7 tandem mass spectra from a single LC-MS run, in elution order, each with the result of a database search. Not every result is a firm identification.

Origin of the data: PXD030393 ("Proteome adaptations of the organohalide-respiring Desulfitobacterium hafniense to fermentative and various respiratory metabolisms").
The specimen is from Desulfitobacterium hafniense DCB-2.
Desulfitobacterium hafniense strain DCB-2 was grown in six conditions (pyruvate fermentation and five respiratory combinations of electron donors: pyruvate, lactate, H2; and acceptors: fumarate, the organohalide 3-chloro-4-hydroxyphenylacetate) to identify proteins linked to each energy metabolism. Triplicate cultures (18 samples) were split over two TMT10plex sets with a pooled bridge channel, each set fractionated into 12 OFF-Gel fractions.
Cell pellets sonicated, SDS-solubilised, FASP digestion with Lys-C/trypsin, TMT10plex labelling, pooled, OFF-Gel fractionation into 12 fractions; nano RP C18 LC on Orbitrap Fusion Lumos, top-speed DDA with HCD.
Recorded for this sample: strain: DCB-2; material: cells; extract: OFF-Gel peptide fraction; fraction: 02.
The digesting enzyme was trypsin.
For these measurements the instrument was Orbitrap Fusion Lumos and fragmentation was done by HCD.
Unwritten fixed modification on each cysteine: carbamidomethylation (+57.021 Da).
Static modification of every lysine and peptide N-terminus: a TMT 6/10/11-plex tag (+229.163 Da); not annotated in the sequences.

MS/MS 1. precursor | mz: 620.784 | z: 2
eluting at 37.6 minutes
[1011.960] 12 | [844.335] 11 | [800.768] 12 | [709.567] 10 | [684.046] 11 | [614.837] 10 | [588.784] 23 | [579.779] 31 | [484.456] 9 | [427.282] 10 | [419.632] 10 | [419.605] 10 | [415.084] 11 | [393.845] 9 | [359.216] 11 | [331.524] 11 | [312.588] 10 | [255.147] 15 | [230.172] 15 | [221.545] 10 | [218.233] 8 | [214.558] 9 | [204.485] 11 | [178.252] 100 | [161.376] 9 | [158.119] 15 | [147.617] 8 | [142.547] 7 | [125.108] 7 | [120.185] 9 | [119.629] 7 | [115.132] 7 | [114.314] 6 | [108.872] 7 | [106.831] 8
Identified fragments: -
Match: no confident match
Precursor neutral mass: 1239.553 Da

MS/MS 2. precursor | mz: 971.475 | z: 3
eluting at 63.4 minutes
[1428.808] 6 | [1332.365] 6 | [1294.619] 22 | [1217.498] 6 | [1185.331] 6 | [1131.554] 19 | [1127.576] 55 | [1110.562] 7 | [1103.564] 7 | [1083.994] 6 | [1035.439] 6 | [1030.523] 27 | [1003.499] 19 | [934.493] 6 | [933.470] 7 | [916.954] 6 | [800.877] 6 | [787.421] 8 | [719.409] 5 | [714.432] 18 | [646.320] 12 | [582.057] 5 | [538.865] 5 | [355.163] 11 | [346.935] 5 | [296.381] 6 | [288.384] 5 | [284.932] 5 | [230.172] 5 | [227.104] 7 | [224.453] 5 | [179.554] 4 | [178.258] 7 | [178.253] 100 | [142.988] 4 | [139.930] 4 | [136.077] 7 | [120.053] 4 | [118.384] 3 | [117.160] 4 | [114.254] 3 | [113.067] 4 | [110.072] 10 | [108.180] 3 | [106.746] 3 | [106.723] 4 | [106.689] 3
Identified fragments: y6 (646.320), y9 +TSV (933.470), y10 +P (1030.523), y11 +P (1127.576), b5 (787.421), b7 +SE (1003.499), b8 +Q (1131.554), b9 +Y (1294.619), a8 (1103.564), internal PE (227.104), internal PEQ (355.163), imm. H (110.072), imm. Y (136.077), tag ion (230.172)
Match: VQSQDSEQYPEQHPPTSVPGETSR, probability 0.90
Molecular formula: C120[13C]4H191N34[15N]O46; Calculated mass: 2911.3787 Da; Matched intensity: 44%; Precursor neutral mass: 2911.403 Da; Order not fixed by the main ion series: V1-D5, S6-E7, P10-H13, T16-V18, P19-R24

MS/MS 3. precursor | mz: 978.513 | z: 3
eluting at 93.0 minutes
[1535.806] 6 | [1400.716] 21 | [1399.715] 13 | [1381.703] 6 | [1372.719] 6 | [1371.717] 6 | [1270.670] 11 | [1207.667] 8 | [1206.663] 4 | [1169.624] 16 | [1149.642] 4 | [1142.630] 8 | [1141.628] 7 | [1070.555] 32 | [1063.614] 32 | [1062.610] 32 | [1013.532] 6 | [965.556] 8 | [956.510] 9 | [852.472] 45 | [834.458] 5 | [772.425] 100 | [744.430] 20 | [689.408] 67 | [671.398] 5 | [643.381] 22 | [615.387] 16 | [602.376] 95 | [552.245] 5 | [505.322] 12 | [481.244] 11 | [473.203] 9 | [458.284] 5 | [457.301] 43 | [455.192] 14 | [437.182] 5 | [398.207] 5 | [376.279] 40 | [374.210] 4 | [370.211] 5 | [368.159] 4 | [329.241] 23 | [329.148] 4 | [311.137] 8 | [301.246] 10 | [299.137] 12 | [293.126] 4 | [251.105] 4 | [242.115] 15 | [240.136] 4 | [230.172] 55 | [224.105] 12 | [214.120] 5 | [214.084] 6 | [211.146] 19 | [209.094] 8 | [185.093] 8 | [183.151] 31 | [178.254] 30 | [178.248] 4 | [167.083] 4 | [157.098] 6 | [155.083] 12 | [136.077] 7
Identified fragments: -
Match: unidentified
Precursor neutral mass: 2932.517 Da

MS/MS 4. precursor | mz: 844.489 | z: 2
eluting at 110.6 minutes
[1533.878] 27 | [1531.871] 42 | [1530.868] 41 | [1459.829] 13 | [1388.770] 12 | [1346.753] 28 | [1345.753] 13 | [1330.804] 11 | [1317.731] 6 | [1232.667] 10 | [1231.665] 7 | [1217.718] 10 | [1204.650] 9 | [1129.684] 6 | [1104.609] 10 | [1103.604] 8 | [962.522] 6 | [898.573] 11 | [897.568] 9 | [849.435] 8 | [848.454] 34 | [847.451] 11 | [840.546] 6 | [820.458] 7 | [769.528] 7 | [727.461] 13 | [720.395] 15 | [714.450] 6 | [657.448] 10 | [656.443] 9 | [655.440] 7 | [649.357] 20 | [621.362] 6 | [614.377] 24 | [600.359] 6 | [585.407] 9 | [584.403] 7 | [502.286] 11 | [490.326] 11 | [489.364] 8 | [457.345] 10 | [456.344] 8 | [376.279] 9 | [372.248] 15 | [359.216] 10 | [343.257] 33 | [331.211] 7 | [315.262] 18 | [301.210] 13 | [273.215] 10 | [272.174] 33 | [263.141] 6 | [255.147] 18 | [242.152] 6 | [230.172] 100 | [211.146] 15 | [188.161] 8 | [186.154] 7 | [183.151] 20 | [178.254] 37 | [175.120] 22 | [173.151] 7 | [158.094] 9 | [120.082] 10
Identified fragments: y1 +R (175.120), y2 +P (272.174), b1 +A (301.210), b2 +A (372.248), b4 +LE (614.377), b5 +L (727.461), b6 +I (840.546), b7 +G (897.568), y1-NH3 (158.094), y2-NH3 (255.147), a1 (273.215), tag ion (230.172)
Match: AALELIGLYGGEPR, probability 0.95
Molecular formula: C74[13C]4H127N18[15N]O22; Calculated mass: 1686.9508 Da; Matched intensity: 29%; Precursor neutral mass: 1686.963 Da; Order not fixed by the main ion series: L3-E4, L8-E12

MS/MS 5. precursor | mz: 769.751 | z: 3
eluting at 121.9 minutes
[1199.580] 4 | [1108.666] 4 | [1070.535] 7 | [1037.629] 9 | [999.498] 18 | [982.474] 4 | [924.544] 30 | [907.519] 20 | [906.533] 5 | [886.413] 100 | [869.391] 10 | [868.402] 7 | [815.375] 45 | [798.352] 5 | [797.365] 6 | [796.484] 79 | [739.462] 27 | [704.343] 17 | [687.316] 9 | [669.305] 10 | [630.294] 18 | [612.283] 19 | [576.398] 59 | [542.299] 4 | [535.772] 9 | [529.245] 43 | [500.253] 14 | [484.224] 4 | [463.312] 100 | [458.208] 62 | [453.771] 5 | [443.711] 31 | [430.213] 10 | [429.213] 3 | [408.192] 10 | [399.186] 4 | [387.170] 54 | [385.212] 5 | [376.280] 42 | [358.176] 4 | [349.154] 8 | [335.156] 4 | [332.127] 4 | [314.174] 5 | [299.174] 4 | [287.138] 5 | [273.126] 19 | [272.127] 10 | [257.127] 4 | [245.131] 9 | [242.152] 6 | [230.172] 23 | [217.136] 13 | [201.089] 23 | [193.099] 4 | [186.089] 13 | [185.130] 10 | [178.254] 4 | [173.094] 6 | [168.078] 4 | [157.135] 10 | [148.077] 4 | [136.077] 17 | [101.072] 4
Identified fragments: -
Match: unknown
Precursor neutral mass: 2306.231 Da

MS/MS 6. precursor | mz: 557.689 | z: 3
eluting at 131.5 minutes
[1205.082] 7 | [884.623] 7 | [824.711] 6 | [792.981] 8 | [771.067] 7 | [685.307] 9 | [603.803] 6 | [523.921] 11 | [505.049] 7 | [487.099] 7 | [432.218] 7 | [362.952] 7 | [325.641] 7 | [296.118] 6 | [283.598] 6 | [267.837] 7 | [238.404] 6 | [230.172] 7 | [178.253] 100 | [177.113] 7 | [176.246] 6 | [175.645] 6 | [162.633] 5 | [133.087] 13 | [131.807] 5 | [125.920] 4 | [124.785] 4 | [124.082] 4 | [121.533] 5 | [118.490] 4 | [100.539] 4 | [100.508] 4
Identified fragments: -
Match: unassigned
Precursor neutral mass: 1670.045 Da

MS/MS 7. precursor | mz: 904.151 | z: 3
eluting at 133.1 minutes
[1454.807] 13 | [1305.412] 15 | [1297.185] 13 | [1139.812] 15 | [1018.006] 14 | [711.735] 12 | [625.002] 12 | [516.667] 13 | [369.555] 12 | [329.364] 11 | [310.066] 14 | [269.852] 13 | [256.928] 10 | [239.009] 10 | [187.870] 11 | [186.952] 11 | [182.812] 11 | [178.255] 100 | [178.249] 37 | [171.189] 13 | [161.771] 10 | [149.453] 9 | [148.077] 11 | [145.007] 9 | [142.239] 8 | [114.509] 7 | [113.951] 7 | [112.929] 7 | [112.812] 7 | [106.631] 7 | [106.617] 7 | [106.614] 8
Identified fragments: -
Match: no reliable match
Precursor neutral mass: 2709.431 Da